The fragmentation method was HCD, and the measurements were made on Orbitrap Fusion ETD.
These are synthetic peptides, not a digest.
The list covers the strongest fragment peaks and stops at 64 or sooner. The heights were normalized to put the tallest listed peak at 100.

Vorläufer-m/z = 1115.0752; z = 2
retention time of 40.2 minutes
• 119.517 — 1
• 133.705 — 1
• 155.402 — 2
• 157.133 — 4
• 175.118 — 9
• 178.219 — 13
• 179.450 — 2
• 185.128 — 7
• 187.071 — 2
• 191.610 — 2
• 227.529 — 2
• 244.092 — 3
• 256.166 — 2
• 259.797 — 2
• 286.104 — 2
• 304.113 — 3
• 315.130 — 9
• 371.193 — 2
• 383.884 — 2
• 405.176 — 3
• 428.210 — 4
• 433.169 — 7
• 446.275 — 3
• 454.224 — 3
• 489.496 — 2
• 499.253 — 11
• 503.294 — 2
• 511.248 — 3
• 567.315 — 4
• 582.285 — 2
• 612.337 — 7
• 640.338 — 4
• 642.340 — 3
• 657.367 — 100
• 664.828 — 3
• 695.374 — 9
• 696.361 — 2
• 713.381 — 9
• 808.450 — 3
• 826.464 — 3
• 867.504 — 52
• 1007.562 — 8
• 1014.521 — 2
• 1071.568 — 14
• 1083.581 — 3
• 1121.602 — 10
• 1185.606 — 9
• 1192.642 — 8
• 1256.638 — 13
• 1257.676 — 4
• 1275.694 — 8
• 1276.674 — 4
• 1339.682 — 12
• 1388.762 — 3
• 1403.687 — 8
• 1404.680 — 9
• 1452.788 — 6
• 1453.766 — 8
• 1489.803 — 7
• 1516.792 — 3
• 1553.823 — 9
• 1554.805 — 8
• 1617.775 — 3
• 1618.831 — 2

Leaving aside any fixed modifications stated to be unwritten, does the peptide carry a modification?
Yes, oxidation on M9 and oxidation on M13.

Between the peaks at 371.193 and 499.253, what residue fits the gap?
The separation is 128.060, consistent with glutamine (Q) at residue mass 128.059.

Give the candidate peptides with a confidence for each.
AIADQLTLM[Oxidation]ANGM[Oxidation]PLPGGGTLR (99%)

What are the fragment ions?
157.13 a(2), 175.12 y(1), 185.13 b(2), 187.07 int AD, 244.09 int DQ, 256.17 b(3), 315.13 int ADQ, 371.19 b(4), 428.21 int IADQ, 446.28 y(4), 499.25 b(5), 503.29 y(5), 612.34 b(6), 640.34 y(7)-NH3, 657.37 y(7), 695.37 b(7)-H2O, 696.36 b(7)-NH3, 713.38 b(7), 808.45 b(8)-H2O, 826.46 b(8), 867.50 y(9), 1007.56 y(11)-CH4SO, 1014.52 y(10), 1071.57 y(11), 1121.60 y(12)-CH4SO, 1185.61 y(12), 1192.64 y(13)-CH4SO, 1256.64 y(13), 1339.68 y(14)-CH4SO, 1403.69 y(14), 1404.68 y(14) 13C, 1553.82 y(16)-CH4SO, 1554.81 y(16)-CH4SO 13C

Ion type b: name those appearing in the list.
b2, b3, b4, b5, b6, b7 and b8.

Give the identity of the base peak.
The annotation at m/z 657.367 is y(7), which stands for the last 7 residues (PGGGTLR), charge 1+.